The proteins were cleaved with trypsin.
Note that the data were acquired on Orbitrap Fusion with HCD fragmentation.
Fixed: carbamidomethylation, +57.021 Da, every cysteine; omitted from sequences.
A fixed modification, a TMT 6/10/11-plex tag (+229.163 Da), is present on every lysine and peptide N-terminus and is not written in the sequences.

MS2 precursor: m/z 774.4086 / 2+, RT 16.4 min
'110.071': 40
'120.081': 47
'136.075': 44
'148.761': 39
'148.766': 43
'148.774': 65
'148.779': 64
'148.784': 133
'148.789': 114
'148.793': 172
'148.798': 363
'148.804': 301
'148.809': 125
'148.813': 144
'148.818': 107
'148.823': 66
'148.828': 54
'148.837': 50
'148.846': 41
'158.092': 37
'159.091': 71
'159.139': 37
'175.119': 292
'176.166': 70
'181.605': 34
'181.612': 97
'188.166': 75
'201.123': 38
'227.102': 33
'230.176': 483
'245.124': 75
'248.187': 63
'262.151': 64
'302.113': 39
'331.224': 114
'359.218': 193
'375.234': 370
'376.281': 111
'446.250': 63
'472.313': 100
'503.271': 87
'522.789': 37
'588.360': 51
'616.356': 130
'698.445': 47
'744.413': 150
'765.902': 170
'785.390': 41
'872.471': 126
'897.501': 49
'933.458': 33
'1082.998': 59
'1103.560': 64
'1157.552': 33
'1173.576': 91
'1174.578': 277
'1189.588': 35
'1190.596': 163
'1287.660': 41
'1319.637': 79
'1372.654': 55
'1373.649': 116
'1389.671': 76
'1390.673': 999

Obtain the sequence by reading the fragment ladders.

At charge 2+, a precursor m/z of 774.4086 gives a neutral mass of 1546.803 Da.

y ions: C-terminus first, starting mass water plus a proton (19.018):
y1 175.119: +156.101 = R
y2 262.151: +87.032 = S
y3 375.234: +113.083 = L/I
y 1189.588: +814.354 = an unresolved gap
End of the y ladder to MH+: 358.22 = E with the terminal +229.16

b-ion ladder, read starting at the N-terminus, from a single proton (1.007):
b1 359.218: +358.211 = E with the terminal +229.16
b2 446.250: +87.032 = S
b3 503.271: +57.021 = G
b4 616.356: +113.085 = L/I
b5 744.413: +128.057 = Q
b6 872.471: +128.058 = Q
b8 1173.576: +301.105 = a gap, perhaps D + W
Step from the final b ion to the whole peptide (MH+ - H2O): 356.22 = an unresolved gap

Sequence with mass gaps: ESGLQQ[301.105]LSR. Leu and Ile weigh the same, so both are written L.

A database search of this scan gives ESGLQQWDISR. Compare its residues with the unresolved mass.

Gap 301.105 -> WD (301.106)
The peptide's calculated mass is 1546.794 Da.

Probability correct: 99%
Explained peaks:
| m/z | ion |
|---|---|
| 175.12 | y1 |
| 262.15 | y2 |
| 375.23 | y3 |
| 1189.59 | y10 |
| 359.22 | b1 |
| 446.25 | b2 |
| 503.27 | b3 |
| 616.36 | b4 |
| 744.41 | b5 |
| 872.47 | b6 |
| 1173.58 | b8 |
| 158.09 | y1-NH3 |
| 245.12 | y2-NH3 |
| 331.22 | a1 |
| 588.36 | a4 |
| 765.90 | parent-NH3²⁺ |
| 159.09 | immonium W |